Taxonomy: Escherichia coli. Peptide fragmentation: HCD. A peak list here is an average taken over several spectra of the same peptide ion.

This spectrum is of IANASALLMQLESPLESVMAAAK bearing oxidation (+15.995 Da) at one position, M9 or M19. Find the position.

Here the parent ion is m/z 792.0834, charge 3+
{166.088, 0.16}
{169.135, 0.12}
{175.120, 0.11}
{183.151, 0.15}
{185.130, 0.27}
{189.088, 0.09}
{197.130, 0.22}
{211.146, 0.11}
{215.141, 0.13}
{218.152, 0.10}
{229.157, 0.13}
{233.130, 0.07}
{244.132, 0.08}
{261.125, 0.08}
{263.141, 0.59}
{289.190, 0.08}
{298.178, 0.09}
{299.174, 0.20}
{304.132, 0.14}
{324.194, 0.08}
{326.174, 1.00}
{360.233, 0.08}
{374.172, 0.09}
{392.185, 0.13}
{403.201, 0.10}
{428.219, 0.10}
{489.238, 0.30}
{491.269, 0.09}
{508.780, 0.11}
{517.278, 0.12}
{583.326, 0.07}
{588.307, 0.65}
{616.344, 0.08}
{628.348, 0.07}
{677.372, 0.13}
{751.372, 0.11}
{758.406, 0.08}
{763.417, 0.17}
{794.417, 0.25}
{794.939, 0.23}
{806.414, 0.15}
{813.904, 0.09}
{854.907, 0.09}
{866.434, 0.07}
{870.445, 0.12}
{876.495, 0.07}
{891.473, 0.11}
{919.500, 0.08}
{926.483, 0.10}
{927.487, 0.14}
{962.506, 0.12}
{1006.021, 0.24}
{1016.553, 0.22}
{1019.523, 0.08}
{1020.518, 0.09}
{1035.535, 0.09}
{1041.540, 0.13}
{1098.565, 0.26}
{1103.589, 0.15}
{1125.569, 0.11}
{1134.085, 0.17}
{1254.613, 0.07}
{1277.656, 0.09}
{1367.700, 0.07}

Take y8 at 806.414, y10 at 1016.553 and y11 at 1103.589: this evidence fits M9 and not M19. The modification is located at M9, i.e. IANASALLM[Oxidation]QLESPLESVMAAAK.

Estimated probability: 99%
Fragment assignments: 218.152 is y2, 289.190 is y3, 491.269 is y5, 677.372 is y7, 806.414 is y8, 919.500 is y9, 1016.553 is y10, 508.780 is y10++, 1103.589 is y11, 185.130 is b2, 299.174 is b3